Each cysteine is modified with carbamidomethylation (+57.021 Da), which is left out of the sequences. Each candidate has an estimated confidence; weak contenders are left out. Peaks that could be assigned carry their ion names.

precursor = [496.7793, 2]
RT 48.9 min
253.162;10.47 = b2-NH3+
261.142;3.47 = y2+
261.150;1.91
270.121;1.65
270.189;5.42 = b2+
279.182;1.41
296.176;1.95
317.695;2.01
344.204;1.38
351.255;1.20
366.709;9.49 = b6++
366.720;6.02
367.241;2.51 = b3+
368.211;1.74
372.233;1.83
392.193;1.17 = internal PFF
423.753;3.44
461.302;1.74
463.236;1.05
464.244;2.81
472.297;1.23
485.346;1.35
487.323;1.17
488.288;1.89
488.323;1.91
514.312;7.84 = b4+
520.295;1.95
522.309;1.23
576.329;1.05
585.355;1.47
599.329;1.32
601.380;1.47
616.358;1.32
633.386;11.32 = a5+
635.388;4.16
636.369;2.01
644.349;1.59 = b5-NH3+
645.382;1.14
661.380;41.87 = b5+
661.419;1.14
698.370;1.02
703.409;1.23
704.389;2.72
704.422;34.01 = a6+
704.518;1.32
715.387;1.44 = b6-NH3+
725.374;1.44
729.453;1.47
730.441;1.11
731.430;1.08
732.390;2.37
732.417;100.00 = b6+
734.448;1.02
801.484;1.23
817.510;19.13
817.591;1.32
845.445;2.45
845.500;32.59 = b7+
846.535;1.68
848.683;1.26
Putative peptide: LRPFFALE - 0.99
Modified residues: none
Chemical formula: C49H73N11O11
Calculated mass: 991.5491 Da
Error: -5.1 ppm
Share of listed intensity explained: 73%
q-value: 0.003
Species: Caulobacter vibrioides
Observed mass: 991.544 Da
Termini: one end was not made by the enzyme

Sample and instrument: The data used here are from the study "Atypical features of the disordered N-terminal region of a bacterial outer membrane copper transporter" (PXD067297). The origin of the sample is Caulobacter vibrioides NA1000. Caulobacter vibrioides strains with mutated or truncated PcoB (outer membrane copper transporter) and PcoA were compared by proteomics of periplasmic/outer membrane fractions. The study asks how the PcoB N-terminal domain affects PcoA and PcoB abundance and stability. Sample details: strain: NA1000; medium: PYE. Protein cleavage by trypsin. The instrument used was timsTOF Pro.